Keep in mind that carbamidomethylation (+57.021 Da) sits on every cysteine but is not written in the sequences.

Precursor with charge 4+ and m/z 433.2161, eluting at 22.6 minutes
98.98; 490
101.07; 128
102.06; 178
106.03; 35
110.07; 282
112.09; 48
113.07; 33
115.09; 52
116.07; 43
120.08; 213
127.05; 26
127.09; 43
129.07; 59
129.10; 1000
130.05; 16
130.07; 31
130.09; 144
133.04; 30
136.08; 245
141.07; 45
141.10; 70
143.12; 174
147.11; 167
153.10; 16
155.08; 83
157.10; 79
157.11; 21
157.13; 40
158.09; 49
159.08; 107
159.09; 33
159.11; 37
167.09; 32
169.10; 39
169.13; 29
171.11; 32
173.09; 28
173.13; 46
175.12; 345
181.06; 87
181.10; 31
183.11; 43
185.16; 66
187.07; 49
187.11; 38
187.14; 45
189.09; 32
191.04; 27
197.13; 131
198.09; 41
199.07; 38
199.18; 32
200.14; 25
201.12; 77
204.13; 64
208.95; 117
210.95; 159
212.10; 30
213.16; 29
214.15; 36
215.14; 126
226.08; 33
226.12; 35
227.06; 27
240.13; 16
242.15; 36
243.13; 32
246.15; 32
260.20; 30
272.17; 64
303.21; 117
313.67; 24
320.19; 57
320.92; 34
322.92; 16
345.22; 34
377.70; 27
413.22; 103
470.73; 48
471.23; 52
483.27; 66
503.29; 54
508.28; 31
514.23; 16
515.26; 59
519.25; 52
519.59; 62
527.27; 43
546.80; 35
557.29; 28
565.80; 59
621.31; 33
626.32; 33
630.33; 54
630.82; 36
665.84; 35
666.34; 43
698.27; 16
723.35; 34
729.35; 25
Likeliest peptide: GVQDAEDRLNEAQ[Deamidated]KR (0.95)
Modified residues: deamidation on Q13
Chemical formula: C69H116N24O28
Calculated mass: 1728.8391 Da
Intensity explained: 33%
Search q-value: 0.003
Protein: ATP synthase subunit b, chloroplastic (atpF, A0T0E9)
Location: 60-74
Order not fixed by the main ion series: G1-V2, R8-E11, A12-Q13
Assignments:
* 129.10 = a2
* 175.12 = y1
* 102.06 = imm E
* 101.07 = imm Q
* 303.21 = y2
* 157.10 = b2
* 519.59 = b14(3+) M+1
* 565.80 = y9(2+)
* 630.33 = y10(2+)
* 503.29 = y4
* 519.25 = b14(3+)
* 158.09 = y1-NH3
* 112.09 = imm R-NH3
* 666.34 = y11(2+) M+1
* 665.84 = y11(2+)
* 723.35 = y12(2+)
* 621.31 = y10-H2O(2+)
* 508.28 = y8(2+)
* 557.29 = y9-NH3(2+)
* 729.35 = y6-NH3
* 157.11 = y1-H2O
* 698.27 = b7-NH3

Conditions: Organism of origin: Phaeodactylum tricornutum. The sample: material: cells. The peptides result from digestion with trypsin. The data come from Q Exactive Plus.